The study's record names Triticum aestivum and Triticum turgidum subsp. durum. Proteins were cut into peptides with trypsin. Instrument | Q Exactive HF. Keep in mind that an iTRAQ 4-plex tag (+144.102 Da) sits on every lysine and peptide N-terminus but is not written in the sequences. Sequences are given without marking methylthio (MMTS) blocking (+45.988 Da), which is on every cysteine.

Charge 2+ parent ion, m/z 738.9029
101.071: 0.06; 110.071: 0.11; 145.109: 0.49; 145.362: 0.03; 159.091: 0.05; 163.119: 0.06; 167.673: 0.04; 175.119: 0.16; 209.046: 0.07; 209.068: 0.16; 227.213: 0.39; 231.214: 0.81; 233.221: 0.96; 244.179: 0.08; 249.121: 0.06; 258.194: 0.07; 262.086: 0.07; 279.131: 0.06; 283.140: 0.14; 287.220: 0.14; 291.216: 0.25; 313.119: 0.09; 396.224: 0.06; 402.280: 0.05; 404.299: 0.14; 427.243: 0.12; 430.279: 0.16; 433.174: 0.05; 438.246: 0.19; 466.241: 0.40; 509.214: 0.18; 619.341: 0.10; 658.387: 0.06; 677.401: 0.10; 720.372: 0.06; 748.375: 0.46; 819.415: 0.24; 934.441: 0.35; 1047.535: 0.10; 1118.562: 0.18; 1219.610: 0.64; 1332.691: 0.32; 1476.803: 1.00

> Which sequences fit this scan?
ITALDAELTTER
P(correct): 0.99
Other contenders: -

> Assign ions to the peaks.
cleaved tag	145.109
y1	175.119
b1	258.194
a3	402.280
b3	430.279
y5	619.341
b5	658.387
y6	748.375
y7	819.415
y8	934.441
y9	1047.535
y10	1118.562
y11	1219.610
parent	1476.803

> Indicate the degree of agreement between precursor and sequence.
The theoretical value, m/z 738.9049, yields a relative error of -2.8 ppm.